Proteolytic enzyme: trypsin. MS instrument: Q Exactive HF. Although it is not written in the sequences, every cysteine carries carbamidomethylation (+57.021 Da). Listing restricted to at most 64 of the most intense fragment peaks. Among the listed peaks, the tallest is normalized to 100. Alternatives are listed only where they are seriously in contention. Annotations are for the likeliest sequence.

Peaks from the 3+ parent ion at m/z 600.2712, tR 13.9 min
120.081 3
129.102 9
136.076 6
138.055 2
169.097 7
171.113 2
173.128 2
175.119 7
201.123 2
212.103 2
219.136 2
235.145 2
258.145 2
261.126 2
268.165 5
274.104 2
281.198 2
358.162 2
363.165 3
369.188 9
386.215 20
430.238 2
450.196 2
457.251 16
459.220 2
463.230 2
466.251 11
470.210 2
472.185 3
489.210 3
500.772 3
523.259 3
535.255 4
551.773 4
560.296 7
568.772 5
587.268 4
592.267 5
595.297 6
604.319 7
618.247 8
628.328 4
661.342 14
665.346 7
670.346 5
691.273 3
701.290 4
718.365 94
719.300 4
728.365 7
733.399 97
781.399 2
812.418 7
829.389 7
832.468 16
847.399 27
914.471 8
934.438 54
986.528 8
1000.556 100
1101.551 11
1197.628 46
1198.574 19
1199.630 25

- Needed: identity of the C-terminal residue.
  Arginine (R)

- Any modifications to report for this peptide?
  No.

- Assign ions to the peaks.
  {"175.119": "y1 +R", "386.215": "y3 +PN", "457.251": "y4 +A", "604.319": "y5 +F", "661.342": "y6 +G", "718.365": "y7 +G", "847.399": "y8 +E", "934.438": "y9 +S", "363.165": "b3 +QAY", "450.196": "b4 +S", "369.188": "y3-NH3", "829.389": "y8-H2O", "489.210": "b5-H2O", "618.247": "b6-H2O", "719.300": "b7-H2O", "274.104": "internal SGE", "120.081": "imm(F)", "136.076": "imm(Y)"}

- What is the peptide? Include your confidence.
  QAYSGETQSEGGFAPNR (very strong)
Looks chimeric with: AKPAVPIGGAYR/2 at m/z 600.35, with y5 523.259, y7 733.399, y8 832.468, y10 1000.556